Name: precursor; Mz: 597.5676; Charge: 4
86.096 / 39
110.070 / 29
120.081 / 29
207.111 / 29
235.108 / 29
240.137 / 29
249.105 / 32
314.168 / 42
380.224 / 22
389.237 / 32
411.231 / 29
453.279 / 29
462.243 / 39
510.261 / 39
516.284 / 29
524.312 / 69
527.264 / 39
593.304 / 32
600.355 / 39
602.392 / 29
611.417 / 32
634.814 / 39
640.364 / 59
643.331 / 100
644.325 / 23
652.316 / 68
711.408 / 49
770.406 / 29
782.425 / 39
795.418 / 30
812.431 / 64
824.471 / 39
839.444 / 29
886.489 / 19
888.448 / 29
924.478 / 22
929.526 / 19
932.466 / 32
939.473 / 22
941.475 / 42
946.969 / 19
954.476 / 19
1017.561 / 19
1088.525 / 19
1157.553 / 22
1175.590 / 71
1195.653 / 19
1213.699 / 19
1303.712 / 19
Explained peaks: 86.096 = immonium L/I; 110.070 = immonium H; 120.081 = immonium F; 314.168 = b3; 411.231 = b4; 462.243 = y8-H2O++; 524.312 = b5; 527.264 = y4; 593.304 = precursor-NH3++++; 652.316 = y11++; 795.418 = y7-NH3; 812.431 = y7; 824.471 = b8; 932.466 = y16++; 941.475 = y8; 954.476 = b9-NH3; 1088.525 = y9; 1157.553 = y10-H2O; 1175.590 = y10; 1195.653 = b11-NH3
Candidate peptides:
#1 VVDPIVSNFLQSFETAIEHNK, probable, 90%
Mass error: +10.2 ppm
Bonds covered: 10 of 20
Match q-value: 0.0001
From protein: DNA-directed RNA polymerase III subunit RPC1 (POLR3A, O14802)
Location: 185-205
Organism: Homo sapiens
Observed mass: 2386.241 Da

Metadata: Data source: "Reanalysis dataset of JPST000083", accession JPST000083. The sample is from Homo sapiens. iPSC protein digest analysed without prefractionation on a two-meter monolithic silica C18 capillary column coupled to a TripleTOF 5600; data searched with ProteinPilot, X!Tandem and Comet against UniProt/Swiss-Prot human. The peptides result from digestion with trypsin. Acquired on TripleTOF 5600.